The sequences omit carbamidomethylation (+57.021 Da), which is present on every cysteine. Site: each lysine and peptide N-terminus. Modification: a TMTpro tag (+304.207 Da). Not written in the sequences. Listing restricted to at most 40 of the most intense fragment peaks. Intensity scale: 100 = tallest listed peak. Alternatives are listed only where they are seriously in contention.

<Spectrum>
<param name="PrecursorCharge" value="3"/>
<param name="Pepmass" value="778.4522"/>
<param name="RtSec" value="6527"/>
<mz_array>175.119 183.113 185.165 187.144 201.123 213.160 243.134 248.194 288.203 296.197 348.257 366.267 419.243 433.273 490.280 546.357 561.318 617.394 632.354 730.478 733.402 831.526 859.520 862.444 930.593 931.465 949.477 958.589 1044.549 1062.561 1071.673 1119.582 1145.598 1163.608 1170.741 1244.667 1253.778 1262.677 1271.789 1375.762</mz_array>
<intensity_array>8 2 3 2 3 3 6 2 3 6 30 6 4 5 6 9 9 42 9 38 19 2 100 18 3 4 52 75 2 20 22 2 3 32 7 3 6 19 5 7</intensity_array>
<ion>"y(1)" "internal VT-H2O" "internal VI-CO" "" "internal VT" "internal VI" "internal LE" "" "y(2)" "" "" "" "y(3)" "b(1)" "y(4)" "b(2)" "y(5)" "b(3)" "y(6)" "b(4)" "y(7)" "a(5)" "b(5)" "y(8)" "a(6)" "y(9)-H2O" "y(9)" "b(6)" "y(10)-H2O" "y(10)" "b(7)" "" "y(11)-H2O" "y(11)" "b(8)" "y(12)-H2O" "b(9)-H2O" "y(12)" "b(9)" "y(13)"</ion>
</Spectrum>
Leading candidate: QLALEVIVTLSETAAAMLR
Conf.: 99%
Competing matches: nothing close
Formula: C97[13C]7H182N24[15N]2O31S | Monoisotopic mass: 2332.3361 Da | Explained intensity: 92% | Precursor neutral mass: 2332.335 Da

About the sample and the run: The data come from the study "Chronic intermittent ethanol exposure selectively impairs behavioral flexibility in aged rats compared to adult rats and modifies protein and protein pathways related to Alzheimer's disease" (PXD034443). The specimen is from Rattus norvegicus. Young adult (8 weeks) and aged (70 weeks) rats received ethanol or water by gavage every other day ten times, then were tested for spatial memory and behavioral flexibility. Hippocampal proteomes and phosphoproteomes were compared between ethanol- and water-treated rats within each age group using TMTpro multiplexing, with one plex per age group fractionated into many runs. Sample conditions: material: hippocampus; time: aged (70 weeks old at start); tmt mix: ethanol gavage and water gavage rats; fraction: 15. Cleavage enzyme: trypsin. Instrument = Q Exactive HF.